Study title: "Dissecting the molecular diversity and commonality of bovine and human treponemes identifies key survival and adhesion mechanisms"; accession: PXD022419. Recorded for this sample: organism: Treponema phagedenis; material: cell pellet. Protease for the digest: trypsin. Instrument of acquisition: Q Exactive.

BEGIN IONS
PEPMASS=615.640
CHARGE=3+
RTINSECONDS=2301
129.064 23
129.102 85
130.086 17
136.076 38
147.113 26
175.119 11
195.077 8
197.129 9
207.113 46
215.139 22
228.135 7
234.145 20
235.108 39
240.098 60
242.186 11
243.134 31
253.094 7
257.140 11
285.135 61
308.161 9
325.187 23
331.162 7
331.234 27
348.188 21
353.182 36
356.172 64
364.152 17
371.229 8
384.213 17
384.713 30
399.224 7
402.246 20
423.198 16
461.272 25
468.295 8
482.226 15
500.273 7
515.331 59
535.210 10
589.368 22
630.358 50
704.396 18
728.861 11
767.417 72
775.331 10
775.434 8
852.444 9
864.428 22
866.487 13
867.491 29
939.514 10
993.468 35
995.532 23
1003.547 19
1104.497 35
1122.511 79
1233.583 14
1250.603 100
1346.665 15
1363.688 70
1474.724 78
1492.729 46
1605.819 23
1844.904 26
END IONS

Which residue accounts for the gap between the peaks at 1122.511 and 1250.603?
Taking the difference yields 128.092, in agreement with lysine (K), residue mass 128.095.

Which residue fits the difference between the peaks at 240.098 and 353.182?
Gap of 113.084 observed, consistent with residue mass 113.084 for leucine or isoleucine (L/I).

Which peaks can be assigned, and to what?
147.113 (y(1)), 234.145 (y(2)), 348.188 (y(3)), 461.272 (y(4)), 589.368 (y(5)), 704.396 (y(6)), 864.428 (y(7)), 993.468 (y(8)), 1122.511 (y(9)), 1250.603 (y(10)), 1363.688 (y(11)), 1492.729 (y(12)), 1605.819 (y(13)), 240.098 (b(2)), 353.182 (b(3)), 482.226 (b(4)), 852.444 (b(7)), 129.102 (y(1)-H2O), 130.086 (y(1)-NH3), 331.162 (y(3)-NH3), 1104.497 (y(9)-H2O), 1233.583 (y(10)-NH3), 1346.665 (y(11)-NH3), 1474.724 (y(12)-H2O), 325.187 (a(3)), 1844.904 (prec), 215.139 (int(IE-CO)), 228.135 (int(LN)), 242.186 (int(LK)), 243.134 (int(IE)), 371.229 (int(ELK)), 500.273 (int(ELKE))

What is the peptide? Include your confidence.
[-17.0265]-QQIELKEEC[+57.0215]DKLNSK
Estimated probability: 99%
Runners-up: none found
Likely also present: AYEVHDLGIGR [z=2] - 175.119 (y(1)), 235.108 (b(2)), 364.152 (b(3)), 402.246 (y(4)), 515.331 (y(5)), 630.358 (y(6)), 767.417 (y(7)), 866.487 (y(8)), 995.532 (y(9))